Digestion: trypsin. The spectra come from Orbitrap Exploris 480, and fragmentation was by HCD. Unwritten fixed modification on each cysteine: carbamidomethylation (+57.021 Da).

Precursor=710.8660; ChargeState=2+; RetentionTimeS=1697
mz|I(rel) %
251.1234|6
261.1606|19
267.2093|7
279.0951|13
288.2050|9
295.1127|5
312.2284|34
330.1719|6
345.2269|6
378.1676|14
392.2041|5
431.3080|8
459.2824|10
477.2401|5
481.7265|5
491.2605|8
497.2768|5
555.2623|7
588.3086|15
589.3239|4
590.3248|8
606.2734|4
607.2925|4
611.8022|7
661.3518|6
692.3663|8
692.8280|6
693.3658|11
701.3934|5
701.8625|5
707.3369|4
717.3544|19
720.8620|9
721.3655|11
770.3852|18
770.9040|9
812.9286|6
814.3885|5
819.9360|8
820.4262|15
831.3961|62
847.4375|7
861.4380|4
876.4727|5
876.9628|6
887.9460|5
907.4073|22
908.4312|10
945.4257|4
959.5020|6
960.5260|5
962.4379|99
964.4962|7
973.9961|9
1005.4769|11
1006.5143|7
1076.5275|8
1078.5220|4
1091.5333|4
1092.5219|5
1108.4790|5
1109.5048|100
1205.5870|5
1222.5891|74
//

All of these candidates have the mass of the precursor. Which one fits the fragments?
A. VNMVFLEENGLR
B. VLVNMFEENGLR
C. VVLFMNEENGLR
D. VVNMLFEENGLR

It's C: VVLFMNEENGLR. Matching b and y ions: 5 for A, 8 for B, 13 for C and 7 for D.

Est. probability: 0.99
Fragment ions: {"internal LF": 261.1606, "y2": 288.2050, "b3": 312.2284, "y3": 345.2269, "internal LFM": 392.2041, "y8++": 481.7265, "y9++": 555.2623, "y5": 588.3086, "y10++": 611.8022, "p-H2O++": 701.8625, "y6": 717.3544, "y7": 831.3961, "b8-NH3": 945.4257, "y8": 962.4379, "b9": 1076.5275, "y9": 1109.5048, "y10": 1222.5891}